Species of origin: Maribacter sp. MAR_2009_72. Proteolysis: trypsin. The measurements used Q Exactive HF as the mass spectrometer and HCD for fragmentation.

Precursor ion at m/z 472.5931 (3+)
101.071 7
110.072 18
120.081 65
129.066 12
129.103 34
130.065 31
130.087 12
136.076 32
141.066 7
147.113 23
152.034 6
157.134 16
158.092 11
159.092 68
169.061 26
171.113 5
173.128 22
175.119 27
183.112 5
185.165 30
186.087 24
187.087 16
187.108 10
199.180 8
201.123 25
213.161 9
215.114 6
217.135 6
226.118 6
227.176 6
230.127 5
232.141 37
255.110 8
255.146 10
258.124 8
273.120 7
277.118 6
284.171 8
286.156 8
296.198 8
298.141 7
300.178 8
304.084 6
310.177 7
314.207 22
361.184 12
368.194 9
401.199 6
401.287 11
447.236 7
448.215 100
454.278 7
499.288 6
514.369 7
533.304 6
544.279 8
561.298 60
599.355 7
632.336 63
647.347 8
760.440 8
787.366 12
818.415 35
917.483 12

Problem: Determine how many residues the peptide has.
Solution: A total of 13 residues.

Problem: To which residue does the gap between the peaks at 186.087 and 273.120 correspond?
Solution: That is a gap of 87.033, so it matches serine (S) (residue mass 87.032).

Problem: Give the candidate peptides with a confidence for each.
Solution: GQSLIVWAISEGR (0.99)

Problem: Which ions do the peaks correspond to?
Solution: {"448.215": "y4", "159.092": "imm W", "632.336": "y6", "561.298": "y5", "232.141": "y2", "818.415": "y7", "185.165": "int. IV-CO", "175.119": "y1", "169.061": "b2-NH3", "201.123": "int. SL", "186.087": "b2", "314.207": "int. SLI", "173.128": "int. SL-CO", "917.483": "y8", "361.184": "y3", "158.092": "a2", "213.161": "int. IV", "368.194": "b4-H2O", "544.279": "y5-NH3", "296.198": "int. SLI-H2O", "199.180": "int. LI-CO", "258.124": "int. WA", "286.156": "int. VW", "255.110": "b3-H2O", "101.071": "imm Q", "273.120": "b3", "227.176": "int. LI", "401.199": "y7-NH3(2+)", "215.114": "y2-NH3", "499.288": "b5", "183.112": "int. SL-H2O", "230.127": "int. WA-CO"}

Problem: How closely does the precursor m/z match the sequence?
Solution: The m/z calculates to 472.5929, so the error is +0.4 ppm.

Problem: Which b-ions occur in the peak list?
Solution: b2, b3 and b5.